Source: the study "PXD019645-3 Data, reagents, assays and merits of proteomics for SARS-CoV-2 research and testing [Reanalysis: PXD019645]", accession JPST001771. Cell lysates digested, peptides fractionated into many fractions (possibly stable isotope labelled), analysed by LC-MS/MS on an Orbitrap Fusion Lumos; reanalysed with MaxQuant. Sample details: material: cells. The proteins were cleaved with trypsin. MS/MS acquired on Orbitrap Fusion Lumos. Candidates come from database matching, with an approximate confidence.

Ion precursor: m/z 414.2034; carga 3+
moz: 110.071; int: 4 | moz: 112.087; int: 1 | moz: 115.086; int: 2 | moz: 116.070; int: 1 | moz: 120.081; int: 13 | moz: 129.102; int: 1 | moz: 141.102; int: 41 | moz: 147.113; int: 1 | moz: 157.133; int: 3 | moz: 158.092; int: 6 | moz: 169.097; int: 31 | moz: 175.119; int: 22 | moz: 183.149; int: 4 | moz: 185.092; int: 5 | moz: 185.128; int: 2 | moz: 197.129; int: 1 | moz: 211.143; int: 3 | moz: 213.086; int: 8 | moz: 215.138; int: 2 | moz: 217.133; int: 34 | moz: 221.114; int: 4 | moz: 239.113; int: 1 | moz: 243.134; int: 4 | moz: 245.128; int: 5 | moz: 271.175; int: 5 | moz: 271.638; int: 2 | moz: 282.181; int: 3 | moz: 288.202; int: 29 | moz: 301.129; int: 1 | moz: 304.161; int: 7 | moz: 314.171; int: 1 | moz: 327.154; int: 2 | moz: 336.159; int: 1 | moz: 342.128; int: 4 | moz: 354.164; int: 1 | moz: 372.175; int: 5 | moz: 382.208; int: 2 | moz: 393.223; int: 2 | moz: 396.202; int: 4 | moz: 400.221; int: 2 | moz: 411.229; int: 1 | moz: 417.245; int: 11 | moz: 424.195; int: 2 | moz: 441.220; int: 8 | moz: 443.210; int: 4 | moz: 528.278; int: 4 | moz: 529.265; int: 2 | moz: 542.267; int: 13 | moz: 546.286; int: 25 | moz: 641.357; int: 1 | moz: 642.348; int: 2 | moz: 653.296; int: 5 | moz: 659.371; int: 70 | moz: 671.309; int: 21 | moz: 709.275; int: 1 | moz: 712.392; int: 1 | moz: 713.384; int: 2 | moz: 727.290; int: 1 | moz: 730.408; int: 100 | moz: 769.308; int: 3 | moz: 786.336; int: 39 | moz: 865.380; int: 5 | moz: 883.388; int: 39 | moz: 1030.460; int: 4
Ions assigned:
* 883.388 = y7
* 786.336 = y6
* 175.119 = y1
* 671.309 = y5
* 542.267 = y4
* 120.081 = Imm-F
* 441.220 = y3
* 304.161 = y2
* 158.092 = y1-NH3
* 653.296 = y5-H2O
* 865.380 = y7-H2O
* 110.071 = Imm-H
* 183.149 = a2
* 1030.460 = y8
* 221.114 = y3++
* 342.128 = internal PDE
* 769.308 = y6-NH3
* 211.143 = b2
* 327.154 = y5-H2O++
* 271.638 = y4++
* 424.195 = y3-NH3
* 112.087 = Imm-R-NH3
* 709.275 = internal PDETHE
* 336.159 = y5++
Matches:
#1 LPFPDETHER 99%
Formula: C55H81N15O18 | Theoretical neutral mass: 1239.5884 Da | Mass error: -0.0 ppm | Bonds covered: 8 of 9 | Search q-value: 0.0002 | Order not fixed by the main ion series: L1-P2